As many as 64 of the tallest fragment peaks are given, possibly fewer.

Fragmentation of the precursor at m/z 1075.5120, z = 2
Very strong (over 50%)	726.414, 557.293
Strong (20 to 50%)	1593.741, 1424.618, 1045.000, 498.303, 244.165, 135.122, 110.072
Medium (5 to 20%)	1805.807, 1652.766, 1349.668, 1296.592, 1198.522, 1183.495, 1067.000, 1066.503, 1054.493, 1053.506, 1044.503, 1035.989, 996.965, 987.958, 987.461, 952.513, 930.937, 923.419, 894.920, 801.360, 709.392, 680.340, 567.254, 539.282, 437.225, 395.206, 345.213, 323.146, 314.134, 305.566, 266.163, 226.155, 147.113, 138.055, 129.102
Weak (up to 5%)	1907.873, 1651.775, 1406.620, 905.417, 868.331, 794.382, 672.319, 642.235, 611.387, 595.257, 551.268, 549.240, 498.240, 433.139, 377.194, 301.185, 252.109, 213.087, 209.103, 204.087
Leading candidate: RLLDLDPEPQGDEDPDTPK [99%]
Modified residues: none
Intensity explained: 60%
Bonds covered: 10 of 18
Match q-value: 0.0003
Precursor neutral mass: 2149.009 Da
Cleavage: one end was not made by the enzyme
Labelled peaks:
m/z 147.113: y1
m/z 244.165: y2
m/z 345.213: y3
m/z 557.293: y5
m/z 672.319: y6
m/z 801.360: y7
m/z 1198.522: y11
m/z 1424.618: y13
m/z 498.303: b4
m/z 611.387: b5
m/z 726.414: b6
m/z 952.513: b8
m/z 1349.668: b12
m/z 1593.741: b14
m/z 1805.807: b16
m/z 129.102: y1-H2O
m/z 226.155: y2-H2O
m/z 539.282: y5-H2O
m/z 709.392: b6-NH3
m/z 1066.503: precursor-H2O(2+)
m/z 1067.000: precursor-NH3(2+)
m/z 213.087: int(DP)
m/z 314.134: int(PDT)
m/z 642.235: int(PQGDED)

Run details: Sample source (organism): Mus musculus. Recorded for this sample: treatment: pulsed SILAC heavy lysine diet. Cleavage enzyme: trypsin. Fragmentation was done with HCD.